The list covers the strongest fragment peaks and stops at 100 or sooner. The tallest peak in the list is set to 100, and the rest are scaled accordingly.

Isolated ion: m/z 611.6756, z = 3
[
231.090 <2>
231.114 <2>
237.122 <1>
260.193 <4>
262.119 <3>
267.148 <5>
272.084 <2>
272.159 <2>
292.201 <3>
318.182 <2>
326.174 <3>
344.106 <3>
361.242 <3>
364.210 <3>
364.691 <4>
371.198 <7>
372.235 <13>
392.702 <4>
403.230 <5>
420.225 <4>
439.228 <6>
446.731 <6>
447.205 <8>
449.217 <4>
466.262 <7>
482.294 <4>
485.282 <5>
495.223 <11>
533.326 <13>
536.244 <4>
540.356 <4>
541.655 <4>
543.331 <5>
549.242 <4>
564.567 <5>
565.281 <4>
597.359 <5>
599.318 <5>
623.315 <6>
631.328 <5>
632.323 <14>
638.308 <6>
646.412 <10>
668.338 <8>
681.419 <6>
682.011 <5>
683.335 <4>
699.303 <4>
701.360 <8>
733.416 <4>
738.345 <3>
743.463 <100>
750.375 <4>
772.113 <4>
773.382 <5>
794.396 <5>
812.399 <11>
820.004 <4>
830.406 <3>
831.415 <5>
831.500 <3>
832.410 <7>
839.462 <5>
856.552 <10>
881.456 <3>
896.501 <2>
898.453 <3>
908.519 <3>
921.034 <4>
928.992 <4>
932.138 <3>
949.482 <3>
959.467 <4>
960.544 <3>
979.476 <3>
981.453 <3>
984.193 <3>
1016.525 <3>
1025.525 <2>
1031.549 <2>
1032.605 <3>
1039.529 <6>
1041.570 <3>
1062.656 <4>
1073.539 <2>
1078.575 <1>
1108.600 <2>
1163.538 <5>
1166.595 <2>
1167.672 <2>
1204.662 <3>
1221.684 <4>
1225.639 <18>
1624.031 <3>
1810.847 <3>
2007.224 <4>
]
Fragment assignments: 260.193 [y2 +LK], 361.242 [y3 +T], 533.326 [y5 +AT], 646.412 [y6 +L], 743.463 [y7 +P], 372.235 [y7^2+], 856.552 [y8 +L], 318.182 [b3 +LGF], 830.406 [b7], 812.399 [b7-18], 959.467 [b8-18], 597.359 [int(PLATTL)]
First choice: LGFFTTYFLPLATTLK (confidence 0.99)
Modifications: none; Theoretical neutral mass: 1832.0124 Da; Precursor mass error: -4.1 ppm; Backbone bonds with an ion: 8 of 15; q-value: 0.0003; Neutral mass: 1832.005 Da

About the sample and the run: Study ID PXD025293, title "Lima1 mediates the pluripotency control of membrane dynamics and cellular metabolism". Species sampled: Mus musculus. Recorded for this sample: treatment: proximity-dependent biotinylation of Lima1 interactors; extract: anti-biotin antibody enrichment of biotinylated peptides. Enzyme: trypsin. The instrument in this experiment was timsTOF Pro. Where isotope peaks gave a fragment's charge, it was converted to its singly charged m/z.